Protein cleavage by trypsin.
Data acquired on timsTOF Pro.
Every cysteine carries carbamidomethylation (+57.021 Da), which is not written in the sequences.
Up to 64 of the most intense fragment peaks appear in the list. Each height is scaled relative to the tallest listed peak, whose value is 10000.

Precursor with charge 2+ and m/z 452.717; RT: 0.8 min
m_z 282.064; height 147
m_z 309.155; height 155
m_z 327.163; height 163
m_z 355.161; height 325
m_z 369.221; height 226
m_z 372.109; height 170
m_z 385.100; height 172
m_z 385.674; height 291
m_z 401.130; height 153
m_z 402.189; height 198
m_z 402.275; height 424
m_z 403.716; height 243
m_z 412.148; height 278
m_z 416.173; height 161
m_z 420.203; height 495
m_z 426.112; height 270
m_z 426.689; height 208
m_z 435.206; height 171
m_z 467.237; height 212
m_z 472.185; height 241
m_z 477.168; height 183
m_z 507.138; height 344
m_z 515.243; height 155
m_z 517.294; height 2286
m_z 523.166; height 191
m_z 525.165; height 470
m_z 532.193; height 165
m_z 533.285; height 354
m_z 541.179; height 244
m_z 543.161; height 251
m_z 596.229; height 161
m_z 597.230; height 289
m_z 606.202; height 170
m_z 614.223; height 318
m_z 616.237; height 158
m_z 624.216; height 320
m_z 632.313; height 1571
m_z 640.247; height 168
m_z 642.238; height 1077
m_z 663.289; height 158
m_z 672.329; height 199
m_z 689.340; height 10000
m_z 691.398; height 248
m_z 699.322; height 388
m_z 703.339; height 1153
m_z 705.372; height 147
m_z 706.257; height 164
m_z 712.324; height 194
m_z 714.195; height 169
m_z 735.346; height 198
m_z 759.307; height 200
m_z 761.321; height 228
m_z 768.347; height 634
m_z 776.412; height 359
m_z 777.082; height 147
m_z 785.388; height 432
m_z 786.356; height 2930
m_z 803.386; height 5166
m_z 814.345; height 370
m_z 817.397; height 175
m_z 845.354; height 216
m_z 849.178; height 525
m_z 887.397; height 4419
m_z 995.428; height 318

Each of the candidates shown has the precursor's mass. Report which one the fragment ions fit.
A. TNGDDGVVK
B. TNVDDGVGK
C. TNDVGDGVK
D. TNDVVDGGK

Answer A: TNGDDGVVK.

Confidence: 0.99
What each peak is:
  402.275 y4
  517.294 y5
  632.313 y6
  689.340 y7
  803.386 y8
  402.189 y8(2+)
  672.329 y7-NH3
  785.388 y8-H2O
  786.356 y8-NH3
  543.161 b6-NH3
  642.238 b7-NH3